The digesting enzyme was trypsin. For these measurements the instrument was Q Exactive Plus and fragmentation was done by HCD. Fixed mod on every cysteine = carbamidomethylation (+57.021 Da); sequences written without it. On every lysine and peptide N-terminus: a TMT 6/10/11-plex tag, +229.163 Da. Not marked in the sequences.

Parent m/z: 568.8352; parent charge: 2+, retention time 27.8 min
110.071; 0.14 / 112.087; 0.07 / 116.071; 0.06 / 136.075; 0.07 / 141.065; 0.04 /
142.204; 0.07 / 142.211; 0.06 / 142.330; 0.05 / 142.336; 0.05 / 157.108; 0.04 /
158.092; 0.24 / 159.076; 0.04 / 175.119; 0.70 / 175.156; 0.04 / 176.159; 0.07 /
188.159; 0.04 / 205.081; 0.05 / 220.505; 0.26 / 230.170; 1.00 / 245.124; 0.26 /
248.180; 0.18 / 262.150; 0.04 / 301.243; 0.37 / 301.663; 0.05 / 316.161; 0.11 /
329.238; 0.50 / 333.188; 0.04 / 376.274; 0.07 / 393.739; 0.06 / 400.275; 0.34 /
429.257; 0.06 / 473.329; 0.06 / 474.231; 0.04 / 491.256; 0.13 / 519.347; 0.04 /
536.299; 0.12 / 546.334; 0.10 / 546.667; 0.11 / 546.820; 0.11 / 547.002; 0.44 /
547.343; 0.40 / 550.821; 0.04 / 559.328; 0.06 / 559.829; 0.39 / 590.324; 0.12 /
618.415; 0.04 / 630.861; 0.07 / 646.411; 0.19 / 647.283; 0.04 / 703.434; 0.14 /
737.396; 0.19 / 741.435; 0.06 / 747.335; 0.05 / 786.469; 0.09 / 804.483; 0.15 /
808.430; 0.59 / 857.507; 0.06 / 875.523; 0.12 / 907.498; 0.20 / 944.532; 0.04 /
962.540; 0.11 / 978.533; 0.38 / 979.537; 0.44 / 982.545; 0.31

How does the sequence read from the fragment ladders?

Precursor (2+) at m/z 568.8352: neutral mass 1135.656 Da.

y series, read from the C-terminus, starting from water plus a proton (19.018):
y1 175.119: +156.101 = R
y2 262.150: +87.031 = S
y3 333.188: +71.038 = A
y5 491.256: +158.068 = a gap that could be A + S, or G + T
y6 590.324: +99.068 = V
y7 737.396: +147.072 = F
y8 808.430: +71.034 = A
Difference between MH+ and the last y ion: 328.23 = V with the terminal +229.16

b fragments, read from the N-terminus, starting with one proton (1.007):
b1 329.238: +328.231 = V with the terminal +229.16
b2 400.275: +71.037 = A
b3 547.343: +147.068 = F
b4 646.411: +99.068 = V
b5 703.434: +57.023 = G
b6 804.483: +101.049 = T
b7 875.523: +71.040 = A
b8 962.540: +87.017 = S
Beyond the last b ion, up to the whole peptide (MH+, less water): 156.11 = R

Peptide matched to the spectrum: VAFVGTASR, computed mass 1135.655 Da.

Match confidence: almost certain
Matched peaks: 230.170 whole tag, 175.119 y1, 808.430 y8, 329.238 b1, 547.343 b3, 559.829 precursor-H2O(2+), 301.243 a1, 400.275 b2, 245.124 y2-NH3, 158.092 y1-NH3, 737.396 y7, 646.411 b4, 804.483 b6, 703.434 b5, 491.256 y5, 875.523 b7, 590.324 y6, 962.540 b8, 316.161 y3-NH3, 786.469 b6-H2O, 112.087 imm R-NH3, 857.507 b7-H2O, 262.150 y2, 618.415 a4, 474.231 y5-NH3, 157.108 y1-H2O, 159.076 internal GT, 519.347 a3, 944.532 b8-H2O, 333.188 y3, 141.065 internal GT-H2O